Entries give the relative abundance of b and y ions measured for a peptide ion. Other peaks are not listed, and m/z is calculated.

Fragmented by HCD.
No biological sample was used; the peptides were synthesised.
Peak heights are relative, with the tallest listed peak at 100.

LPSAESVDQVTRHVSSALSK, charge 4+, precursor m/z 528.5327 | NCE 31
147.11=32[y1] 211.14=28[b2] 234.14=33[y2]
298.18=5[b3] 347.23=6[y3] 438.25=4[y12^3]
476.59=22[y13^3] 498.26=3[b5] 505.30=18[y5]
543.31=61[y10^2] 581.64=15[y16^3] 585.29=22[b6]
592.33=48[y6] 592.84=65[y11^2] 605.32=24[y17^3]
634.33=41[y18^3] 656.87=53[y12^2] 666.68=100[y19^3]
691.40=12[y7] 710.86=11[b13^2] 714.38=86[y13^2]
763.92=19[y14^2] 807.43=75[y15^2] 828.46=5[y8]
871.96=53[y16^2] 882.95=5[b17^2] 907.47=34[y17^2]
950.99=56[y18^2]

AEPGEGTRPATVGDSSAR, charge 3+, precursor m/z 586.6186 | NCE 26
175.12=1[y1] 201.09=18[b2] 333.19=1[y3]
346.17=1[y7^2] 420.22=4[y4] 480.74=1[y10^2]
535.25=1[y5] 558.79=1[y11^2] 592.27=7[y6]
609.32=2[y12^2] 637.83=16[y13^2] 691.34=2[y7]
702.35=10[y14^2] 730.86=27[y15^2] 779.38=100[y16^2]
960.47=1[y10]

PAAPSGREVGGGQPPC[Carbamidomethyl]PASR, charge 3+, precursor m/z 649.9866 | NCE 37
169.10=81[b2] 175.12=11[y1] 240.13=37[b3]
344.17=13[y6^2] 392.69=45[y7^2] 430.24=21[y4]
590.27=8[y5] 687.32=35[y6] 784.38=56[y7]
806.39=7[y16^2] 854.91=100[y17^2] 890.43=58[y18^2]
925.95=41[y19^2] 1036.52=10[b12] 1083.50=8[y11]
1164.58=12[b13]

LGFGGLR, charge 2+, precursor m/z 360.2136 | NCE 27
171.11=14[b2] 175.12=8[y1] 275.16=8[y5^2]
288.20=1[y2] 303.67=1[y6^2] 318.18=1[b3]
345.22=7[y3] 375.20=1[b4] 402.25=49[y4]
432.22=1[b5] 549.31=42[y5] 606.34=100[y6]

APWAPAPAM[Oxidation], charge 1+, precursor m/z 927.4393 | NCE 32
166.05=11[y1] 169.10=15[b2] 237.09=7[y2]
334.14=100[y3] 355.18=35[b3] 405.18=8[y4]
426.21=28[b4] 502.23=48[y5] 523.27=11[b5]
573.27=11[y6] 594.30=17[b6] 691.36=1[b7]
759.35=1[y7] 762.39=2[b8] 856.40=1[y8]

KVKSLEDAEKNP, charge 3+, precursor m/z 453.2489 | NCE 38
116.07=100[y1] 228.17=10[b2] 230.11=4[y2]
244.13=3[y4^2] 356.27=3[b3] 358.21=5[y3]
400.73=1[b7^2] 443.30=1[b4] 487.25=2[y4]
556.38=2[b5] 564.82=2[b10^2] 673.32=1[y6]
685.42=3[b6] 800.45=3[b7] 871.49=3[b8]
1000.53=4[b9]

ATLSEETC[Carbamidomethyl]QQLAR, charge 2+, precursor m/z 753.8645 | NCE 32
173.09=23[b2] 175.12=21[y1] 246.16=29[y2]
286.18=4[b3] 359.24=19[y3] 373.21=8[b4]
388.20=2[y6^2] 438.72=2[y7^2] 487.30=20[y4]
502.25=2[b5] 503.24=1[y8^2] 567.76=1[y9^2]
611.28=2[y10^2] 615.36=26[y5] 631.29=4[b6]
667.82=1[y11^2] 732.34=1[b7] 775.39=46[y6]
876.44=79[y7] 1005.48=81[y8] 1134.52=54[y9]
1148.49=1[b10] 1221.55=100[y10] 1334.64=15[y11]

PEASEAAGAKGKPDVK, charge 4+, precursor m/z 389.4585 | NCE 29
147.11=24[y1] 227.10=31[b2] 229.63=14[y4^2]
246.18=95[y2] 281.51=2[y8^3] 298.14=34[b3]
300.52=21[y9^3] 322.19=2[y6^2] 324.19=29[y10^3]
347.87=7[y11^3] 361.21=5[y3] 386.24=16[y7^2]
419.90=3[y13^3] 443.58=3[y14^3] 450.27=95[y9^2]
458.26=25[y4] 485.79=100[y10^2] 514.21=64[b5]
521.31=49[y11^2] 585.25=35[b6] 585.83=18[y12^2]
629.34=32[y13^2] 643.38=27[y6] 771.47=7[y7]
899.53=4[y9]

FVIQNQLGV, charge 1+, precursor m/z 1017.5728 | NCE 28
118.09=1[y1] 175.11=5[y2] 247.14=50[b2]
288.19=6[y3] 360.23=28[b3] 416.25=13[y4]
488.29=37[b4] 530.29=24[y5] 602.33=68[b5]
658.35=25[y6] 730.39=100[b6] 771.44=14[y7]
843.47=49[b7] 900.49=8[b8]

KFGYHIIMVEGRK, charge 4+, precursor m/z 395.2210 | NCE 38
147.11=10[y1] 180.62=9[y3^2] 294.68=2[y5^2]
303.21=4[y2] 317.16=27[b5^2] 360.24=72[y3]
373.70=17[b6^2] 430.24=5[b7^2] 489.28=100[y4]
496.26=8[b4] 541.81=2[y9^2] 588.35=55[y5]
633.31=59[b5] 719.39=50[y6] 746.40=23[b6]
832.47=25[y7] 859.48=3[b7] 945.55=9[y8]

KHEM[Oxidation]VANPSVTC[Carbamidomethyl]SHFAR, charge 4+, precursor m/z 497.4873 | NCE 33
175.12=44[y1] 246.16=13[y2] 271.62=9[b4^2]
321.16=16[b5^2] 387.85=55[y10^3] 389.18=10[y6^2]
393.22=23[y3] 413.70=15[b7^2] 439.70=52[y7^2]
489.23=37[y8^2] 530.28=18[y4] 532.75=47[y9^2]
542.24=13[b4] 581.26=100[b15^3] 581.28=100[y10^2]
617.32=33[y5] 641.31=23[b5] 712.34=23[b6]
777.35=53[y6] 826.39=18[b7] 861.39=11[y15^2]
878.39=89[y7] 977.46=27[y8] 1064.49=22[y9]

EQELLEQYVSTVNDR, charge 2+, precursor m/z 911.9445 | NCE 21
175.12=8[y1] 258.11=9[b2] 290.15=7[y2]
387.15=13[b3] 404.19=30[y3] 500.24=21[b4]
503.26=15[y4] 604.30=24[y5] 613.32=23[b5]
691.34=100[y6] 718.87=4[y12^2] 742.36=19[b6]
783.39=8[y13^2] 790.41=44[y7] 847.42=3[y14^2]
870.42=12[b7] 953.47=46[y8] 1033.48=21[b8]
1081.53=40[y9] 1132.55=25[b9] 1210.57=67[y10]
1219.58=7[b10] 1323.65=33[y11] 1436.74=13[y12]
1565.78=11[y13] 1648.77=4[b14]

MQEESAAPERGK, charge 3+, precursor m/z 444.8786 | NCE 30
147.11=17[y1] 260.11=17[b2] 293.67=44[y5^2]
329.19=11[y6^2] 360.24=6[y3] 408.22=10[y8^2]
472.74=8[y9^2] 489.28=9[y4] 537.26=18[y10^2]
586.33=100[y5] 601.29=10[y11^2] 657.37=20[y6]
676.26=7[b6] 815.44=15[y8] 944.48=6[y9]

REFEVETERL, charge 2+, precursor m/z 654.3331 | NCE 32
132.10=19[y1] 288.20=57[y2] 518.29=41[y4]
562.26=56[b4] 588.79=80[b9^2] 647.34=27[y5]
661.33=55[b5] 746.40=64[y6] 790.37=100[b6]
875.45=17[y7] 891.42=51[b7] 1020.46=65[b8]
1022.52=57[y8] 1151.56=58[y9]